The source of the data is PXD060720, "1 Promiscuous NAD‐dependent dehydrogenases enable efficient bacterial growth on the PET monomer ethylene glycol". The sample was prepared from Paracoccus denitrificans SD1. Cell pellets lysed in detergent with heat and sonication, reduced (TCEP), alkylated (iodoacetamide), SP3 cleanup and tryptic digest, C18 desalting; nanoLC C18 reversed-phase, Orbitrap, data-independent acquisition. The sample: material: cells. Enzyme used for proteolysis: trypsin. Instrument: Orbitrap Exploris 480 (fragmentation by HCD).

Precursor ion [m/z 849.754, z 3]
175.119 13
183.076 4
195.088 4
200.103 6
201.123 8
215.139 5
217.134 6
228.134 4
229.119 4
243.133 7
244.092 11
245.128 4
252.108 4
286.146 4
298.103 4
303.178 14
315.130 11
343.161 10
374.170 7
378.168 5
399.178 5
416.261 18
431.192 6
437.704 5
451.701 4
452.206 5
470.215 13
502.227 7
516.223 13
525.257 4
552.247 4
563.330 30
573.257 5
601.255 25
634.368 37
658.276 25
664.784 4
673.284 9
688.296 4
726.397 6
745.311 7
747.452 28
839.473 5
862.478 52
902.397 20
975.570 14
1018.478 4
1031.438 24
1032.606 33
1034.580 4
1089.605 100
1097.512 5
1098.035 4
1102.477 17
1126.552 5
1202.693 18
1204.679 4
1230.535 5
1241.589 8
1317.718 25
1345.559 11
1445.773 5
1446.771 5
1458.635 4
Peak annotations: 175.119 y1 | 195.088 b2 | 200.103 AQ internal | 201.123 DL-CO internal | 217.134 PF-CO internal | 228.134 LGG internal | 229.119 DL internal | 244.092 QD internal | 245.128 PF internal | 252.108 b3 | 303.178 y2 | 315.130 AQD internal | 343.161 DLGG internal | 374.170 PFE internal | 378.168 b8++ | 399.178 b4 | 416.261 y3 | 431.192 GPFE internal | 451.701 b9++ | 452.206 b5-H2O | 470.215 b5 | 516.223 b10++ | 563.330 y4 | 573.257 a6 | 601.255 b6 | 634.368 y5 | 658.276 b7 | 673.284 b13++ | 688.296 PFEAQD internal | 747.452 y6 | 862.478 y7 | 902.397 b9 | 975.570 y8 | 1031.438 b10 | 1089.605 y10 | 1102.477 b11 | 1202.693 y11 | 1230.535 b12 | 1317.718 y12 | 1345.559 b13 | 1445.773 y13 | 1446.771 y13 isotope | 1458.635 b14
What it could be:
#1 GHGFAMGPFEAQDLGGLDIAFLQR | high, 99%
Modified residues: none
Monoisotopic mass: 2546.2376 Da
Source protein: 3-hydroxyacyl-CoA dehydrogenase (Pden_4792, A1BBF9)
Residues: 504-527
Protein's organism: Paracoccus denitrificans
Neutral mass: 2546.240 Da
Residues the ladder does not order: G1-H2